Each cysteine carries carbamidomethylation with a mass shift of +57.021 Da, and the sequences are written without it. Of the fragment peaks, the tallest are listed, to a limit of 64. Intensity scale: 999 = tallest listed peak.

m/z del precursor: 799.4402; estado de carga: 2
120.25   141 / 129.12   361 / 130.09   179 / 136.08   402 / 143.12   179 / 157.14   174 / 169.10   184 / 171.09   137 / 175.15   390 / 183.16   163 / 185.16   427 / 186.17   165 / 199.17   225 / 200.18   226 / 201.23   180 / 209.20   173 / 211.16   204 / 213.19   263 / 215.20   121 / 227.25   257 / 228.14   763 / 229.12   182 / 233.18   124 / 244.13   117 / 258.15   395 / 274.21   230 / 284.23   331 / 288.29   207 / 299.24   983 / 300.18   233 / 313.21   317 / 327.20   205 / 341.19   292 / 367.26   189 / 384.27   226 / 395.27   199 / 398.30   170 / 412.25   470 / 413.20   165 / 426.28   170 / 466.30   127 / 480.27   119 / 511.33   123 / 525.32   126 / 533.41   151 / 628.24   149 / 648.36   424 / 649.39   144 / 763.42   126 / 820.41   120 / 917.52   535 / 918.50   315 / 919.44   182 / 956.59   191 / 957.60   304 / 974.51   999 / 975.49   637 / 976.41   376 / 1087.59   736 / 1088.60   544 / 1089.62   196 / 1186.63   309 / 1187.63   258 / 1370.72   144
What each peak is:
- 175.15: y1 +R
- 288.29: y2 +L
- 648.36: y6
- 763.42: y7 +D
- 820.41: y8 +G
- 917.52: y9 +P
- 974.51: y10 +G
- 1087.59: y11 +L
- 1186.63: y12 +V
- 1370.72: y14 +AL
- 228.14: b2 +VQ
- 299.24: b3 +A
- 412.25: b4 +L
- 511.33: b5 +V
- 157.14: y1-H2O
- 211.16: b2-NH3
- 395.27: b4-NH3
- 200.18: a2
- 384.27: a4
- 413.20: b4 13C
- 649.39: y6 13C
- 918.50: y9 13C
- 975.49: y10 13C
- 1088.60: y11 13C
- 1187.63: y12 13C
Peptide candidates:
1) VQALVLGPGDMAASLR (0.99)
Precursor mass error: +0.1 ppm | Matched intensity: 53% | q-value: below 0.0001 | Observed mass: 1596.866 Da | Order taken from the database: V1-Q2, M11-S14

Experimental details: The specimen is from Mycolicibacterium smegmatis. Sample details: material: whole cells; medium: Middlebrook 7H9; time: mid-exponential phase (OD600 0.8); genotype: nagA deletion mutant. Cleavage enzyme: trypsin. Acquired on Orbitrap Fusion. Fragment m/z values are accurate only to about 0.5.